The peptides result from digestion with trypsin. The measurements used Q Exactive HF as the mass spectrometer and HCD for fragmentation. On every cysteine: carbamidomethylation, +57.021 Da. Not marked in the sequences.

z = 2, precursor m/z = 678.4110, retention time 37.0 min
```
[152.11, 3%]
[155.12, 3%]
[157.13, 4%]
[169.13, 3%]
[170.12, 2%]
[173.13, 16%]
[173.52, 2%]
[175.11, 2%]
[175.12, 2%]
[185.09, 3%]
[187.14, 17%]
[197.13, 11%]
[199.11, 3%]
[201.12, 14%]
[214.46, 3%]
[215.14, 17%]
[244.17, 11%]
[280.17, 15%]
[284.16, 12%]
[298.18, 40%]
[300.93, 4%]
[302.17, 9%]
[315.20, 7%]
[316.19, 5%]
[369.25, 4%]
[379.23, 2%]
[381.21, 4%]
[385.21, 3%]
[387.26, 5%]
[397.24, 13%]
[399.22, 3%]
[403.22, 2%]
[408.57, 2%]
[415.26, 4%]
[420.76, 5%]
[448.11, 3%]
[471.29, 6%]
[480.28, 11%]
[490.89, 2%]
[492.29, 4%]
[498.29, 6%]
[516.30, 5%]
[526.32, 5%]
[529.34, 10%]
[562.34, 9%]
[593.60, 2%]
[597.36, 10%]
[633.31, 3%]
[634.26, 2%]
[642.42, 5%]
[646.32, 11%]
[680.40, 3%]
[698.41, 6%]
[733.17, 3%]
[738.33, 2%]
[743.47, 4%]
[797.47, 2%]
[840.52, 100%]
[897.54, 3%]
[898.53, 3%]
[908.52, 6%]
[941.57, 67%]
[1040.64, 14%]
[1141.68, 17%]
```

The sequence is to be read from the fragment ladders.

Precursor m/z 678.4110, charge 2+, neutral mass 1354.807 Da.

y series from the C-terminal end, starting value H2O + H+ (19.018):
y2 244.17: +225.15 = a gap that may be K + P (this step gives no order)
y3 315.20: +71.03 = A
y 529.34: +214.14 = a gap that may be L/I + T (this step gives no order)
y 642.42: +113.08 = L/I
y 743.47: +101.05 = T
y 840.52: +97.05 = P
y 941.57: +101.05 = T
y 1040.64: +99.07 = V
y 1141.68: +101.04 = T
From the last y ion to the whole peptide (MH+): 214.13 = a gap that may be L/I + T (this step gives no order)

Stepping through the b ions from the N-terminus, beginning from a proton (1.007):
b2 215.14: +214.13 = a gap that may be L/I + T (this step gives no order)
b3 316.19: +101.05 = T
b4 415.26: +99.07 = V
b5 516.30: +101.04 = T

Combined: [gap 214.13]TVTPTL[gap 214.14]A[gap 225.15]. These steps give only the mass of each gap. I and L are not distinguished.

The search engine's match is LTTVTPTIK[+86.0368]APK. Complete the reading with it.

214.13 = LT (calculated 214.132)
214.14 = K[+86.0368] (calculated 214.132)
225.15 = PK (calculated 225.148)
Peptide mass: 1354.807 Da (calculated).

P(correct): 90%
Ion assignments:
244.17  y2 +PK
315.20  y3 +A
529.34  y4 +K[+86.0368]
642.42  y5 +I
743.47  y6 +T
840.52  y7 +P
420.76  y7++
941.57  y8 +T
471.29  y8++
1040.64  y9 +V
1141.68  y10 +T
215.14  b2 +LT
316.19  b3 +T
415.26  b4 +V
516.30  b5 +T
562.34  y10-H2O++
197.13  b2-H2O
298.18  b3-H2O
397.24  b4-H2O
498.29  b5-H2O
187.14  a2
387.26  a4
173.13  int(TV-CO)
199.11  int(TP)
201.12  int(TV)
284.16  int(TTV-H2O)
302.17  int(TTV)
399.22  int(TVTP)
403.22  int(TTVT)
526.32  int(PTIK[+86.0368])
597.36  int(PTIK[+86.0368]A)